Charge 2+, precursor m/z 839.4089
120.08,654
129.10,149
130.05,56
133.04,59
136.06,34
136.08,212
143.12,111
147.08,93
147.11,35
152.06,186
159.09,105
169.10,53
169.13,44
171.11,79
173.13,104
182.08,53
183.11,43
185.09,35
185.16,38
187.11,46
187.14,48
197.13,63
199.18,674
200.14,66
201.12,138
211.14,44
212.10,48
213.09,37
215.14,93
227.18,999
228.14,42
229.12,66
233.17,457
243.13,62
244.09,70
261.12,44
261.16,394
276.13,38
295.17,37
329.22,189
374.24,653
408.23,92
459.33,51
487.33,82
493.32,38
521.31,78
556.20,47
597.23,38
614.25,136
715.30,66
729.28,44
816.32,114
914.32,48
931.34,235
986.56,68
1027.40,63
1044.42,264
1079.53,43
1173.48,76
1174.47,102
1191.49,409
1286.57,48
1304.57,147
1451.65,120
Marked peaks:
mz,ion
147.08,y1+ +Q
261.12,y2+ +N
614.25,y5+ +HTD
729.28,y6+ +D
816.32,y7+ +S
931.34,y8+ +D
1044.42,y9+ +I
1191.49,y10+ +F
1304.57,y11+ +I
1451.65,y12+ +F
227.18,b2+ +IL
374.24,b3+ +F
487.33,b4+ +I
130.05,y1-NH3+
244.09,y2-NH3+
597.23,y5-NH3+
914.32,y8-NH3+
1027.40,y9-NH3+
1173.48,y10-H2O+
1174.47,y10-NH3+
1286.57,y11-H2O+
199.18,a2+
459.33,a4+
201.12,int(ID-CO)
229.12,int(ID)
233.17,int(LF-CO)
261.16,int(LF)
408.23,int(FIF)
521.31,int(LFIF)
120.08,imm(F)
Best candidate: ILFIFIDSDHTDNQ (0.99)
Mass error: -0.8 ppm; Bond coverage: 10 of 13; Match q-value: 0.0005; Measured neutral mass: 1676.803 Da; Termini: one end was not made by the enzyme

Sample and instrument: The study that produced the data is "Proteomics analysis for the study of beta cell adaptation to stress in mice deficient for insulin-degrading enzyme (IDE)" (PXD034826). The sample analysed here came from Mus musculus. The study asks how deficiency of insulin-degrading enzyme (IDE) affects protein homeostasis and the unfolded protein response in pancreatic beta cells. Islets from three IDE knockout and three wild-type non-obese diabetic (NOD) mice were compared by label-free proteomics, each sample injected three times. Sample conditions: strain: NOD; material: pancreatic islets. For digestion, trypsin was used. Data were collected on timsTOF. Peaks come from MaxQuant's processed lists, in which most multiply charged fragments are given as 1+.